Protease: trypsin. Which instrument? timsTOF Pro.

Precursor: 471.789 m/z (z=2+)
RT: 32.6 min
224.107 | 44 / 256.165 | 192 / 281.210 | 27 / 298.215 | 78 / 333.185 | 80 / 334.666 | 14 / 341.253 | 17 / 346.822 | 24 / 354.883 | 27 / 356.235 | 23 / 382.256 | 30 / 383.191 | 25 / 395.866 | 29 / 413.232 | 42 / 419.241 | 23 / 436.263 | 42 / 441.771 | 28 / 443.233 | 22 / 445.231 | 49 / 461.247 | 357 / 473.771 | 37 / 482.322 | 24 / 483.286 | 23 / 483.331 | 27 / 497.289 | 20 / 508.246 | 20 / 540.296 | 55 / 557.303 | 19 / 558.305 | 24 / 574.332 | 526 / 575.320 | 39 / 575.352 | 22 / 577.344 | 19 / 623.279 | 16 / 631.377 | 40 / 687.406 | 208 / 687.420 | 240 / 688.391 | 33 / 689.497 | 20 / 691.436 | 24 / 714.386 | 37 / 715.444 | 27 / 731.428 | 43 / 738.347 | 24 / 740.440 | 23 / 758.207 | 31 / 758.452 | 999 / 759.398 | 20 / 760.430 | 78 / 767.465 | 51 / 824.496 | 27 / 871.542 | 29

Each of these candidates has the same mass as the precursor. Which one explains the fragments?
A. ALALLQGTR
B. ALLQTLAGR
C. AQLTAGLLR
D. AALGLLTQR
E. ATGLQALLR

A, which is ALALLQGTR. Matched b and y ions per candidate: 8 for A, 4 for B, 2 for C, 4 for D and 2 for E.

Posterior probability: 99%
Assignments:
256.165	b3
333.185	y3
436.263	y8^2
443.233	y4-18
461.247	y4
557.303	y5-17
574.332	y5
687.420	y6
740.440	y7-18
758.452	y7
871.542	y8